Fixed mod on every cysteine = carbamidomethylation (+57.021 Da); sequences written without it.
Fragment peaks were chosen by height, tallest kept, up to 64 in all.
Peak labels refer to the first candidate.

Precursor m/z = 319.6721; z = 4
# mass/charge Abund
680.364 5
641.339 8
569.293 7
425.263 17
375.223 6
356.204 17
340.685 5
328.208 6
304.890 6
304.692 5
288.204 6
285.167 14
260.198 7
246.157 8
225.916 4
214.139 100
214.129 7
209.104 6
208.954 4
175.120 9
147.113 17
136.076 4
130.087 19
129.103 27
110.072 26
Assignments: 175.12 -> y1; 288.20 -> y2; 425.26 -> y3; 641.34 -> y5; 285.17 -> b2; 356.20 -> b3; 328.21 -> a3; 110.07 -> immonium H
Likeliest peptide: RQAAAHTDHLR (99%)
PTMs: none
Chemical formula: C52H86N22O16
Theoretical neutral mass: 1274.6592 Da
Intensity explained: 30%
Bond coverage: 6 of 10
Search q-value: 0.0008
Measured neutral mass: 1274.659 Da
Residues the ladder does not order: R1-Q2, A4-H6, T7-D8

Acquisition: Monoclonal antibodies were used to immunoprecipitate their target proteins from cell culture extracts, maize or zebrafish tissue lysates. The specific bands, identified by comparison with a negative antibody control on SDS-PAGE and Western blot, were excised and analysed by LC-MS/MS to identify the antigen. The sample: material: SDS-PAGE gel band of immunoprecipitate; treatment: immunoprecipitation with monoclonal antibody; extract: antibody pull-down, in-gel digest. The digest was prepared with trypsin. These are HCD spectra.